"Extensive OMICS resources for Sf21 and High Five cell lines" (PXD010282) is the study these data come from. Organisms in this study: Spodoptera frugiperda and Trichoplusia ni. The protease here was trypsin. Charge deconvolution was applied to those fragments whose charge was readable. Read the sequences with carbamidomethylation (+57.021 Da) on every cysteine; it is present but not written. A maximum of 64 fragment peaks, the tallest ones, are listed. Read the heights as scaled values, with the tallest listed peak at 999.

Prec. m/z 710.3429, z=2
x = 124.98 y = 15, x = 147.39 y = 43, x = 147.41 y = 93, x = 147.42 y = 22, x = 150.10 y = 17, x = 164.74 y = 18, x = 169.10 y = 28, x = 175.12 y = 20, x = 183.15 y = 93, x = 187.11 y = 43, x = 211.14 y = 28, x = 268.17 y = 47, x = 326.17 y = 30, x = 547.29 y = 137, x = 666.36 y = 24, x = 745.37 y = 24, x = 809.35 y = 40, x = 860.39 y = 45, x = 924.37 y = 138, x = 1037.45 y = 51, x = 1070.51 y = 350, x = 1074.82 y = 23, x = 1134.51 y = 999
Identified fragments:
169.10 b2-H2O
183.15 internal PI-CO
187.11 b2
211.14 internal PI
268.17 b3-H2O
326.17 internal PID
547.29 y4
809.35 y6
924.37 y7
1037.45 y8
1070.51 y9-CH4SO
1134.51 y9
Plausible peptides:
- VSVPIDM(ox)N(deam)DREK, near certain
Modifications: oxidation on M7 and deamidation on N8; Molecular formula: C58H98N16O23S; From protein: T-complex protein 1 subunit gamma (LOC113503333, A0A7E5WJN2); Location: 142-153; Taxon: Trichoplusia ni; Neutral mass: 1418.671 Da; Residues the ladder does not order: V1-S2, M7-N8, D9-K12